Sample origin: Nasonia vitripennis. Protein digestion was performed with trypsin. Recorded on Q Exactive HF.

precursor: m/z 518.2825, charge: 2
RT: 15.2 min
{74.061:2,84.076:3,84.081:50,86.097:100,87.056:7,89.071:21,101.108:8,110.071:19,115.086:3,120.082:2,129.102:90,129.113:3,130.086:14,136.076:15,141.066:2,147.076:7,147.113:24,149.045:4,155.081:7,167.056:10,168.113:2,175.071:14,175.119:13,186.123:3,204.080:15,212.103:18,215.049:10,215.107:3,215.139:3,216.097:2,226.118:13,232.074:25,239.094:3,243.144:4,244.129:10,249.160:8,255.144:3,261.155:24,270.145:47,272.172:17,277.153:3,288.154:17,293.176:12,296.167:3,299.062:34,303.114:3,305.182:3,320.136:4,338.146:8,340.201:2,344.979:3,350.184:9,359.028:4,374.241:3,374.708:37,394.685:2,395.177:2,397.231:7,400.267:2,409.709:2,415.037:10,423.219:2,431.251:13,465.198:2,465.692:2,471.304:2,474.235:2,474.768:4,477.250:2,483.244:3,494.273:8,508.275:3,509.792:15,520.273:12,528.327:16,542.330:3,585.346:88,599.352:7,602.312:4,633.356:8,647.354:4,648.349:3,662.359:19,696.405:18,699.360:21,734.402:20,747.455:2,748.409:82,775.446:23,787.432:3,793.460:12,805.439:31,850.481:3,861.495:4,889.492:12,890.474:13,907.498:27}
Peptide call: SSIYGGAKPR
Est. probability: 99%
Mods: none
Chemical formula: C45H74N14O14
Calculated monoisotopic mass: 1034.5509 Da
Precursor mass error: -0.4 ppm
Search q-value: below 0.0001
Organism: Nasonia vitripennis
Observed mass: 1034.550 Da
Identified fragments: K-NH3 immonium at 84.081, L/I immonium at 86.097, K immonium at 101.108, R immonium at 129.113, Y immonium at 136.076, a2 at 147.076, b2 at 175.071, y1 at 175.119, y2-NH3 at 255.144, b3-H2O at 270.145, y2 at 272.172, b3 at 288.154, y6^2 at 293.176, y7^2 at 374.708, y3 at 400.267, y8^2 at 431.251, y4 at 471.304, y9^2 at 474.768, y5 at 528.327, y6 at 585.346, y7 at 748.409, y8 at 861.495
Probably mixed in: KGGPPGPALNK, 2+, precursor 518.30. Ions: y1 at 147.113, b2 at 186.123, b3 at 243.144, y2 at 261.155, y3 at 374.241, b6 at 494.273, y5 at 542.330, y6 at 599.352, b8 at 662.359, y7 at 696.405, b9 at 775.446, y8 at 793.460, y9 at 850.481, b10 at 889.492, y10 at 907.498